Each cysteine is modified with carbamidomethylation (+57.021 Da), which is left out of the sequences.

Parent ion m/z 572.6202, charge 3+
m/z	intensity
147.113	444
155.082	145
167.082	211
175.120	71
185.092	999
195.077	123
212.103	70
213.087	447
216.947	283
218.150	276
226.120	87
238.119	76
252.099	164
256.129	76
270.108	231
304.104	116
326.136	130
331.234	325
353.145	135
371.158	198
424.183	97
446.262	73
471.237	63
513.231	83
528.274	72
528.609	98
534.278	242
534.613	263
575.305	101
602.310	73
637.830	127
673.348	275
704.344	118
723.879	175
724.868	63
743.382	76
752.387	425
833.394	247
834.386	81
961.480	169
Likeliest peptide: DPGTAANKKEEEDLAK
Confidence in the match: confident
Formula: C71H118N20O29; Explained intensity: 82%; Bond coverage: 14 of 15; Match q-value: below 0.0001; Protein: Signal transducing adaptor molecule (STAM, A0AAA9SD62); Position in protein: 163-178; Precursor neutral mass: 1714.839 Da; Order not fixed by the main ion series: N7-K8
Assigned peaks:
147.113	444	y(1)
155.082	145	internal PG
167.082	211	?
175.120	71	?
185.092	999	a(2)
195.077	123	b(2)-H2O
212.103	70	?
213.087	447	b(2)
216.947	283	?
218.150	276	y(2)
226.120	87	?
238.119	76	internal PGT-H2O
252.099	164	b(3)-H2O
256.129	76	internal PGT
270.108	231	b(3)
304.104	116	?
326.136	130	?
331.234	325	y(3)
353.145	135	b(4)-H2O
371.158	198	b(4)
424.183	97	b(5)-H2O
446.262	73	y(4)
471.237	63	?
513.231	83	b(6)
528.274	72	?
528.609	98	?
534.278	242	y(15)(3+)
534.613	263	y(15)(3+) isotope
575.305	101	y(5)
602.310	73	y(10)(2+)
637.830	127	y(11)(2+)
673.348	275	y(12)(2+)
704.344	118	y(6)
723.879	175	y(13)(2+)
724.868	63	?
743.382	76	y(14)-H2O(2+)
752.387	425	y(14)(2+)
833.394	247	y(7)
834.386	81	?
961.480	169	y(8)

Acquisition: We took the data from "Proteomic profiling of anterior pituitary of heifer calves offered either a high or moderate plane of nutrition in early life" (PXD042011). Origin (species): Bos taurus. Recorded for this sample: material: anterior pituitary; time: 21 weeks of age. Digestion was done with trypsin. Peptides were fragmented with HCD and the spectra were recorded on Q Exactive HF.